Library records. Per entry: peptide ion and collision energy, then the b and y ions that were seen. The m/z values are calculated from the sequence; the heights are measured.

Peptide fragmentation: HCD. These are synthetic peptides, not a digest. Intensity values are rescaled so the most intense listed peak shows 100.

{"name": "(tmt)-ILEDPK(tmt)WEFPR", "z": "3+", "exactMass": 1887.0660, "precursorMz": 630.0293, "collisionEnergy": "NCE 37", "mz_values": [175.119, 272.172, 343.254, 419.240, 456.338, 548.283, 577.863, 585.381, 594.840, 652.353, 670.903, 700.408, 716.875, 734.362, 735.424, 773.417, 808.958, 1188.673], "intensity_values": [5.0, 5.0, 12.0, 10.0, 6.0, 1.0, 9.0, 7.0, 100.0, 2.0, 5.0, 52.0, 1.0, 3.0, 10.0, 5.0, 3.0, 2.0], "label": ["y1", "y2", "b1", "y3", "b2", "y4", "b6++", "b3", "y7++", "y8++", "b7++", "b4", "y9++", "y5", "b8++", "y10++", "b9++", "y7"]}

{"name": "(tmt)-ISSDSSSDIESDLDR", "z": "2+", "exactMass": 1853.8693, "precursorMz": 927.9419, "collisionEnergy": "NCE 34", "mz_values": [175.119, 290.146, 343.254, 403.230, 430.286, 517.318, 518.257, 605.289, 632.345, 719.377, 734.332, 806.409, 847.416, 893.441, 962.443, 1008.468, 1049.475, 1121.552, 1136.507, 1223.539, 1250.595, 1337.627, 1338.566, 1425.598, 1452.654, 1512.630, 1680.765], "intensity_values": [100.0, 7.0, 54.0, 93.0, 22.0, 8.0, 6.0, 34.0, 65.0, 10.0, 7.0, 8.0, 57.0, 4.0, 3.0, 56.0, 4.0, 9.0, 4.0, 26.0, 10.0, 1.0, 3.0, 3.0, 8.0, 11.0, 3.0], "label": ["y1", "y2", "b1", "y3", "b2", "b3", "y4", "y5", "b4", "b5", "y6", "b6", "y7", "b7", "y8", "b8", "y9", "b9", "y10", "y11", "b10", "b11", "y12", "y13", "b12", "y14", "b14"]}

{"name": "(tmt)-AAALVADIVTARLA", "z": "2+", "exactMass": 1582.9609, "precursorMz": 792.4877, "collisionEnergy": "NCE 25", "mz_values": [301.207, 372.244, 443.282, 556.366, 630.393, 655.434, 691.422, 726.471, 743.477, 747.964, 841.498, 858.504, 929.541, 954.582, 1028.610, 1053.651, 1141.694, 1212.731, 1283.768], "intensity_values": [24.0, 23.0, 27.0, 35.0, 11.0, 28.0, 65.0, 15.0, 95.0, 62.0, 100.0, 16.0, 28.0, 10.0, 15.0, 11.0, 19.0, 12.0, 28.0], "label": ["b1", "b2", "b3", "b4", "y6", "b5", "b12++", "b6", "y7", "b13++", "b7", "y8", "y9", "b8", "y10", "b9", "y11", "y12", "y13"]}

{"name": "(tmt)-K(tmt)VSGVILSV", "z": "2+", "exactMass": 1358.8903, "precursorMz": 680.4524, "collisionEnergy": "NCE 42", "mz_values": [118.086, 205.118, 415.779, 465.313, 521.855, 578.397, 587.428, 621.913, 686.497, 830.550, 929.618, 1042.703], "intensity_values": [3.0, 12.0, 58.0, 100.0, 43.0, 7.0, 7.0, 2.0, 3.0, 11.0, 15.0, 4.0], "label": ["y1", "y2", "b4++", "b5++", "b6++", "b7++", "b1", "b8++", "b2", "b4", "b5", "b6"]}

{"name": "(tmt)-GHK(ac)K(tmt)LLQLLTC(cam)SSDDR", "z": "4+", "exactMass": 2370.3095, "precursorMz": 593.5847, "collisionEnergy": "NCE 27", "mz_values": [175.119, 290.146, 317.876, 355.571, 370.137, 393.266, 420.661, 424.251, 435.952, 473.646, 476.311, 477.203, 492.205, 511.341, 532.853, 545.024, 579.237, 653.424, 709.966, 739.268, 766.508, 817.032, 840.315, 953.399, 1066.483, 1194.542], "intensity_values": [6.0, 9.0, 4.0, 12.0, 10.0, 10.0, 11.0, 2.0, 83.0, 100.0, 3.0, 2.0, 7.0, 22.0, 6.0, 9.0, 23.0, 34.0, 38.0, 26.0, 16.0, 6.0, 53.0, 12.0, 4.0, 2.0], "label": ["y1", "y2", "b4+++", "b5+++", "y6++", "b6+++", "y7++", "b2", "b7+++", "b8+++", "b4++", "y8++", "y4", "b9+++", "b5++", "b10+++", "y5", "b7++", "b8++", "y6", "b9++", "b10++", "y7", "y8", "y9", "y10"]}

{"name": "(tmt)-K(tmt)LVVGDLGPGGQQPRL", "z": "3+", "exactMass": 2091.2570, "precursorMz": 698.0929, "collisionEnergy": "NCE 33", "mz_values": [294.218, 350.760, 385.256, 400.294, 426.738, 449.828, 455.249, 478.339, 513.314, 535.852, 592.394, 620.905, 697.942, 755.416, 790.482, 852.469, 909.490, 1022.574, 1070.697, 1194.623, 1293.691], "intensity_values": [10.0, 20.0, 10.0, 56.7, 16.7, 26.7, 6.7, 6.7, 3.3, 100.0, 23.3, 30.0, 6.7, 6.7, 3.3, 13.3, 16.7, 13.3, 3.3, 6.7, 3.3], "label": ["b1++", "b2++", "y3", "b3++", "y8++", "b4++", "y9++", "b5++", "y4", "b6++", "b7++", "b8++", "b10++", "y7", "b12++", "y8", "y9", "y10", "b6", "y12", "y13"]}

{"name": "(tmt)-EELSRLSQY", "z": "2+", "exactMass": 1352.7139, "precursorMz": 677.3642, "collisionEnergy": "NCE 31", "mz_values": [182.081, 310.140, 359.213, 397.172, 422.740, 479.282, 488.255, 522.798, 586.827, 601.339, 666.357, 688.371, 753.389, 866.473, 995.516], "intensity_values": [21.9, 15.6, 50.0, 6.2, 59.4, 15.6, 68.8, 59.4, 100.0, 59.4, 9.4, 31.2, 28.1, 56.2, 53.1], "label": ["y1", "y2", "b1", "y3", "b5++", "b6++", "b2", "b7++", "b8++", "b3", "y5", "b4", "y6", "y7", "y8"]}

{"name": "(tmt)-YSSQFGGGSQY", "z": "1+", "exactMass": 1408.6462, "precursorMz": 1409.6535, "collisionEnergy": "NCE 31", "mz_values": [310.140, 393.234, 480.266, 511.215, 567.298, 568.236, 695.356, 715.305, 842.425, 843.363, 899.446, 956.468, 1013.489, 1017.427, 1100.521, 1228.580], "intensity_values": [2.0, 34.0, 30.0, 1.0, 33.0, 5.0, 100.0, 5.0, 60.0, 2.0, 40.0, 35.0, 35.0, 2.0, 34.0, 29.0], "label": ["y2", "b1", "b2", "y5", "b3", "y6", "b4", "y7", "b5", "y8", "b6", "b7", "b8", "y10", "b9", "b10"]}